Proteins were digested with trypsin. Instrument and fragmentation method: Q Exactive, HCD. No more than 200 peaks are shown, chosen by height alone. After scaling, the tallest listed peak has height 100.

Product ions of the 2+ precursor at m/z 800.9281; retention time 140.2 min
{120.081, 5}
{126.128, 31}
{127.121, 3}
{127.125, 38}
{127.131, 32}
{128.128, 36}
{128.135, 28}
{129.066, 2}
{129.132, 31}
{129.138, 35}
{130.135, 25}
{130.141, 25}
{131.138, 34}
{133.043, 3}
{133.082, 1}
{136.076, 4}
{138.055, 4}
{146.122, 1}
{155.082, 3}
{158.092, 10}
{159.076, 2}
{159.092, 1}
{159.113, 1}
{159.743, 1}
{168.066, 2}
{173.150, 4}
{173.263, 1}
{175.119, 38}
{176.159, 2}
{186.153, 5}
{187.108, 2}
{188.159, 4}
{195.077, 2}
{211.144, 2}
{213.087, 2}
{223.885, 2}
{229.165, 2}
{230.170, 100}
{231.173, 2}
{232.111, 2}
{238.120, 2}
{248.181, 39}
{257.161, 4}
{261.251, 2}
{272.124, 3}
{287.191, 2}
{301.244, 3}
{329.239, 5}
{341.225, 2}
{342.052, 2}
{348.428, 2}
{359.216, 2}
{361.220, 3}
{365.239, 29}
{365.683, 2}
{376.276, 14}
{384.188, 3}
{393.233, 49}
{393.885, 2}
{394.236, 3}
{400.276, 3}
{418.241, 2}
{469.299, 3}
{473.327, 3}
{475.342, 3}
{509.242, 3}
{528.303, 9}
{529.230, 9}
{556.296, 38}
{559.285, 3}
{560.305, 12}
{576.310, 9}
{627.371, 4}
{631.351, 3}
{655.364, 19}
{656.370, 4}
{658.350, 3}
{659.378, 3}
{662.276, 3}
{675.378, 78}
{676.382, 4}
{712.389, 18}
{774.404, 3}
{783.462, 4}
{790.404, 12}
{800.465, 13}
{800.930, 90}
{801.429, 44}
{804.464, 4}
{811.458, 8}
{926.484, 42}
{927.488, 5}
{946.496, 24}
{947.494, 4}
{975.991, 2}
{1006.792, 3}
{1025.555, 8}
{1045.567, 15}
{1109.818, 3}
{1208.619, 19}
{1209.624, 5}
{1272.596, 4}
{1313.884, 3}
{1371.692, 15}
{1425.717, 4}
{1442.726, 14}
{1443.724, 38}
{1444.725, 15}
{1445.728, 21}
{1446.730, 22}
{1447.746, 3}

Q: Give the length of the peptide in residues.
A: It has 13 residues.

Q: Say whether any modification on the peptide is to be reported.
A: Affirmative: a TMT 6/10/11-plex tag on the N-terminus.

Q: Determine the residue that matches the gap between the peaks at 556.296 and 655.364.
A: Between the peaks lies a gap of 99.068, matching valine (V), for which the residue mass is 99.068.

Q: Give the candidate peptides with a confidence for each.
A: (tmt)-YYVGVDVGTGSVR (confidence 99%)

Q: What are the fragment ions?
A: tag reporter = 126.128; tag reporter = 127.121; tag reporter = 127.125; tag reporter = 127.131; tag reporter = 128.128; tag reporter = 128.135; tag reporter = 129.132; tag reporter = 129.138; tag reporter = 130.135; tag reporter = 130.141; tag reporter = 131.138; imm Y = 136.076; y1-NH3 = 158.092; int GT = 159.076; int SV-CO = 159.113; y1 = 175.119; int SV = 187.108; intact tag = 230.170; intact tag isotope = 231.173; y2-NH3 = 257.161; int GVD = 272.124; y3 = 361.220; a1 = 365.239; b1 = 393.233; b1 isotope = 394.236; y4 = 418.241; a2 = 528.303; b2 = 556.296; y6-NH3 = 559.285; y6 = 576.310; a3 = 627.371; b3 = 655.364; b3 isotope = 656.370; y7-NH3 = 658.350; y7 = 675.378; y7 isotope = 676.382; b4 = 712.389; a5 = 783.462; y8 = 790.404; p++ = 800.930; p++ isotope = 801.429; b5 = 811.458; b6 = 926.484; b6 isotope = 927.488; y10 = 946.496; y10 isotope = 947.494; b7 = 1025.555; y11 = 1045.567; y12 = 1208.619; y12 isotope = 1209.624

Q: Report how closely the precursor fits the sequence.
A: Error in ppm: -2.7 (calculated m/z 800.9303).

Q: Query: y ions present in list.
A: y1, y3, y4, y6, y7, y8, y10, y11 and y12.